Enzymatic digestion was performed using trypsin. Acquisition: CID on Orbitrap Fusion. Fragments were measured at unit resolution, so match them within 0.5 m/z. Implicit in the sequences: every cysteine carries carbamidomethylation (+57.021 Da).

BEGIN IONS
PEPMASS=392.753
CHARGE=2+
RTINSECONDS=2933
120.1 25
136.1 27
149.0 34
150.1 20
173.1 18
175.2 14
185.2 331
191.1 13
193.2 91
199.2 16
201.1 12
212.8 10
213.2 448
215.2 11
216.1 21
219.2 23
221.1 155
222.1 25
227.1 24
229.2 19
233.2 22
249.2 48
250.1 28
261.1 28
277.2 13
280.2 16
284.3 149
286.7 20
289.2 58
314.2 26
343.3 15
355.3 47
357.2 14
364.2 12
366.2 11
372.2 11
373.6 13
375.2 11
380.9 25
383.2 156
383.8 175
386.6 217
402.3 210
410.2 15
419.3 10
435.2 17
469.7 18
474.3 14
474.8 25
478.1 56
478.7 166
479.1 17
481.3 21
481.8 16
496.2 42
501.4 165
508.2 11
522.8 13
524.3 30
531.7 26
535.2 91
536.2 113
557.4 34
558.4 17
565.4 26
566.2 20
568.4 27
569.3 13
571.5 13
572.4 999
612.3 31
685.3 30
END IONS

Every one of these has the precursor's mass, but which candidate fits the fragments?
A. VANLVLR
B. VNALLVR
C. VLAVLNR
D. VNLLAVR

Candidate C.

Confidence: 99%
Peak assignments: 572.4 is y5, 213.2 is b2, 185.2 is a2, 402.3 is y3, 383.8 is prec-18^2+, 501.4 is y4, 383.2 is b4, 284.3 is b3, 289.2 is y2, 355.3 is a4